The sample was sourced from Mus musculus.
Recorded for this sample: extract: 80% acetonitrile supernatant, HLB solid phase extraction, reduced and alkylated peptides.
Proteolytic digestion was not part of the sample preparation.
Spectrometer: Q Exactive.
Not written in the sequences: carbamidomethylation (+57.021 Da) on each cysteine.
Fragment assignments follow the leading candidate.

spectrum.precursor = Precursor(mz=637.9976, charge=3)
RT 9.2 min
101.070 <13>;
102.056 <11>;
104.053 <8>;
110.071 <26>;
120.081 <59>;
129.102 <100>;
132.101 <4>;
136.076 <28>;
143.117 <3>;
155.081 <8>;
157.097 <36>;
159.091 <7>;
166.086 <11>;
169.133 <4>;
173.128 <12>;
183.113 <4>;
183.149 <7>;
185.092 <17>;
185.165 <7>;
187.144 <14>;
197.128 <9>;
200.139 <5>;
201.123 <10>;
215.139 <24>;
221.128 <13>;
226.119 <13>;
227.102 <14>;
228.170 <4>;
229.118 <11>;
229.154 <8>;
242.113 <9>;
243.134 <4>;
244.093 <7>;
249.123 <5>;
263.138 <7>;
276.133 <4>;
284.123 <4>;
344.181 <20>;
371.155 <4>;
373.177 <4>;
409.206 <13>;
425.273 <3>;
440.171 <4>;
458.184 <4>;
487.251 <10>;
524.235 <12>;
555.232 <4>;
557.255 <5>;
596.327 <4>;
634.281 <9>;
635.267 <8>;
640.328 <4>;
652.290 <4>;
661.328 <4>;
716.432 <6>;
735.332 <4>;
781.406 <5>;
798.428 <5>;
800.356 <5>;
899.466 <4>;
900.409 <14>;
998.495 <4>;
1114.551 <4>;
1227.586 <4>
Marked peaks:
y1 +F 166.086
y3 +KD 409.206
y4 +D 524.235
y5 +Q 652.290
y7 +TF 900.409
y9 +TI 1114.551
b2 +SP 185.092
b3 +G 242.113
b5 +SE 458.184
b6 +V 557.255
b8 +KI 798.428
y5-H2O 634.281
y5-NH3 635.267
b5-H2O 440.171
b8-NH3 781.406
a2 157.097
int. PGSE 371.155
immonium Q 101.070
immonium E 102.056
immonium F 120.081
Top candidate: SPGSEVKITITFQDKDF
How sure: 99%
Runners-up: n/a
Modified residues: none; Elemental formula: C86H134N20O29; Mass error: +4.4 ppm; Cleavages seen: 10 of 16; Source protein: Galectin-2 (Lgals2, Q9CQW5); Protein positions: 77-93; Observed mass: 1910.971 Da; Order not fixed by the main ion series: S1-P2, S4-E5, K7-I8, T9-I10, T11-F12, K15-D16